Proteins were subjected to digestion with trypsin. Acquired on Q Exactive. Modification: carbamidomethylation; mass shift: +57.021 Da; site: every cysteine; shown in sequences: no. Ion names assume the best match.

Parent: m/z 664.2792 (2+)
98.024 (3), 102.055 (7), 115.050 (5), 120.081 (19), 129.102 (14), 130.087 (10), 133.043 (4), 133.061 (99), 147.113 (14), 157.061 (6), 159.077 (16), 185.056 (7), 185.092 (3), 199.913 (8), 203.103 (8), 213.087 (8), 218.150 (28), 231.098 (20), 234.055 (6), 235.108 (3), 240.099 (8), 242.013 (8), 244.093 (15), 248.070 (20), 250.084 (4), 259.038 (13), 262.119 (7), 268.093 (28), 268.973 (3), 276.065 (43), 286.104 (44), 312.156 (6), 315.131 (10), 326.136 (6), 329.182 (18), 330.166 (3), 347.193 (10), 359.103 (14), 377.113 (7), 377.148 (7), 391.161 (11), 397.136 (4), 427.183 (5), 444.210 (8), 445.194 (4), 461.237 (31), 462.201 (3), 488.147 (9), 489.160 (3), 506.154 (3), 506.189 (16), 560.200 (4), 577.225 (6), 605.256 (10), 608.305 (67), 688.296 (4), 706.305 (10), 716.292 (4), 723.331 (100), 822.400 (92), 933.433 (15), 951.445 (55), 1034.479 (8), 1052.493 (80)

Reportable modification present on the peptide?
None to report.

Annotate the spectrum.
147.113 y1 +K
218.150 y2 +A
347.193 y3 +E
461.237 y4 +N
608.305 y5 +F
723.331 y6 +D
822.400 y7 +V
951.445 y8 +E
1052.493 y9 +T
276.065 b2 +DC
377.113 b3 +T
506.154 b4 +E
129.102 y1-H2O
130.087 y1-NH3
329.182 y3-H2O
330.166 y3-NH3
444.210 y4-NH3
706.305 y6-NH3
933.433 y8-H2O
1034.479 y9-H2O
359.103 b3-H2O
488.147 b4-H2O
248.070 a2
203.103 internal TE-CO
213.087 internal TE-H2O
231.098 internal TE
244.093 internal NE
262.119 internal FN
315.131 internal NEA
377.148 internal DFN
391.161 internal FNE
445.194 internal TEVD
462.201 internal FNEA
506.189 internal DFNE
102.055 imm E
120.081 imm F
133.043 imm C(cam)

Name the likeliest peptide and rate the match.
DCTEVDFNEAK [high]

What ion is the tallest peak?
The m/z 723.331 peak is y6, meaning the last 6 residues (DFNEAK), charge 1+.

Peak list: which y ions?
y1, y2, y3, y4, y5, y6, y7, y8 and y9.

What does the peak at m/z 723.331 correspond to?
Peak m/z 723.331 -> y6: the last 6 residues (DFNEAK), charge 1+.

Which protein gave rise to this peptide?
Iron-containing alcohol dehydrogenase (FUT82_07395, A0AAE6IT57, Treponema phagedenis), residues 330 to 340; it is shared, with other genes numbering 1.